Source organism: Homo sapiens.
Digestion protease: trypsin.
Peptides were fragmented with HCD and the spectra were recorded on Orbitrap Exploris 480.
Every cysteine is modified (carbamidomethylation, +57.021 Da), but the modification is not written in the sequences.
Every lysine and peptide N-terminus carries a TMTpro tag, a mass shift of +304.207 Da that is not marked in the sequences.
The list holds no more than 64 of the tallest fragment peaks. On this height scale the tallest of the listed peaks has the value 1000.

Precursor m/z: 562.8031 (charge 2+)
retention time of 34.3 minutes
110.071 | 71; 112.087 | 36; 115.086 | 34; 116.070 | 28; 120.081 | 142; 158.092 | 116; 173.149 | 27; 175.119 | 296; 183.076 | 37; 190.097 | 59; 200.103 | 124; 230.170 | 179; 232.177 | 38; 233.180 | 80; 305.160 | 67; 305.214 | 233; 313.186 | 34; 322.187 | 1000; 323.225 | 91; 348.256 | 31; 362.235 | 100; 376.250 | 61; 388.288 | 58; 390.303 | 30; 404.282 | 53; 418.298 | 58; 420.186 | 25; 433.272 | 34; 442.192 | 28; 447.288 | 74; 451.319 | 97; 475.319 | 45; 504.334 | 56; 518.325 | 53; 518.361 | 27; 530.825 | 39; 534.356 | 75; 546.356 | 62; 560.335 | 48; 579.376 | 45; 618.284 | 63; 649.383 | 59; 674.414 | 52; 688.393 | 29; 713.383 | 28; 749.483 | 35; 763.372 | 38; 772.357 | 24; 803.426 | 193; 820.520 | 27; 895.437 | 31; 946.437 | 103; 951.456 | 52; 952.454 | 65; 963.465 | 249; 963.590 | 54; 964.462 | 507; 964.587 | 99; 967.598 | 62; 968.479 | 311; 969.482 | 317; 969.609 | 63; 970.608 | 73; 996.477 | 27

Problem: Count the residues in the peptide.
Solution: Residue count: 7.

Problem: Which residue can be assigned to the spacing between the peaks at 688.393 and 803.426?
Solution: The residue mass of aspartate (D) is 115.027, which matches the gap of 115.033.

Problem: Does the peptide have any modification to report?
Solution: Modifications to report: none.

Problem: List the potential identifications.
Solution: GPTQDFR (highly likely)

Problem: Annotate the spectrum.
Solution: 112.087: immonium R-NH3, 120.081: immonium F, 158.092: y1-NH3, 175.119: y1, 305.160: y2-NH3, 305.214: whole tag, 322.187: y2, 362.235: b1, 420.186: y3-NH3, 442.192: int. PTQD, 560.335: b3, 688.393: b4, 763.372: y6, 803.426: b5

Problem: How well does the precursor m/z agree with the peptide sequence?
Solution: Theoretical m/z 562.8046; mass error -2.7 ppm.

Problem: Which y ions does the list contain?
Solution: y1, y2 and y6.